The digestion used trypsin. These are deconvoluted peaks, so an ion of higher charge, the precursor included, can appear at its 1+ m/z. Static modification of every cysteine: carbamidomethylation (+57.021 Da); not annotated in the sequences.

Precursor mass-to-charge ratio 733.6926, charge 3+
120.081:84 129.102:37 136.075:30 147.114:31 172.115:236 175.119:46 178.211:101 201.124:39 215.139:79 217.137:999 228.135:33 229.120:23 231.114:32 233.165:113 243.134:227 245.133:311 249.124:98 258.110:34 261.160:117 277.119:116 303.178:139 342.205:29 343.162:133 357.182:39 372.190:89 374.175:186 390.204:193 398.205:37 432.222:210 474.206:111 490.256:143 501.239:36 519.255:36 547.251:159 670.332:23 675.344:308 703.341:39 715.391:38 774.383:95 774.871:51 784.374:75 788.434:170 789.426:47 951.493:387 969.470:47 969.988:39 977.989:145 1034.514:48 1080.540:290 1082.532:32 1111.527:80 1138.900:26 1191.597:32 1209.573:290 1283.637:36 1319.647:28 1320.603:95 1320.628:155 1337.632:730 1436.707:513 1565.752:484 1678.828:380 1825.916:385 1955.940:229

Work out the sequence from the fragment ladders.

The precursor at m/z 733.6926, charge 3+, has a neutral mass of 2198.056 Da.

y ladder, starting at 19.018 for water plus a proton, read from the C-terminus:
y1 175.119: +156.101 = R
y2 303.178: +128.059 = Q
y3 432.222: +129.044 = E
y4 547.251: +115.029 = D
y5 675.344: +128.093 = K
y6 788.434: +113.090 = L/I
y7 951.493: +163.059 = Y
y8 1080.540: +129.047 = E
y9 1209.573: +129.033 = E
y10 1337.632: +128.059 = Q
y11 1436.707: +99.075 = V
y12 1565.752: +129.045 = E
y13 1678.828: +113.076 = L/I
y14 1825.916: +147.088 = F
Final y -> MH+: 373.15 = an unassigned stretch

b series, reading in from the N-terminus, initial value a proton (1.007):
b2 245.133: +244.126 = a gap consistent with F + P, or L/I + M
b3 374.175: +129.042 = E

Reading, N- to C-terminus: <244.126>EFLEVQEEYLKDEQR (unresolved stretches are given as masses). Each L may be isoleucine.

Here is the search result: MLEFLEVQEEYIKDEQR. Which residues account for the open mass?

ML weighs 244.125, for the gap of 244.126.
Its calculated mass is 2198.057 Da, and the precursor gives 2198.056.

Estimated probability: 0.99
Matched peaks: a2 217.137, y10 1337.632, y11 1436.707, y12 1565.752, y7 951.493, y14 1825.916, y13 1678.828, b2 245.133, y5 675.344, y8 1080.540, y9 1209.573, int. LE 243.134, y3 432.222, int. LEF 390.204, b3 374.175, y6 788.434, y4 547.251, y15(2+) 977.989, y2 303.178, int. FL 261.160, int. EF 277.119, int. FL-CO 233.165, int. EF-CO 249.124, y12-H2O(2+) 774.383, y10-NH3 1320.603, F immonium 120.081, int. LE-CO 215.139, y12-NH3(2+) 774.871, y16(2+) 1034.514, y15-NH3(2+) 969.470, y1 175.119, int. EV-CO 201.124, int. QE 258.110, int. VQ 228.135, Y immonium 136.075, int. LEV 342.205, y10-H2O 1319.647, int. EV 229.120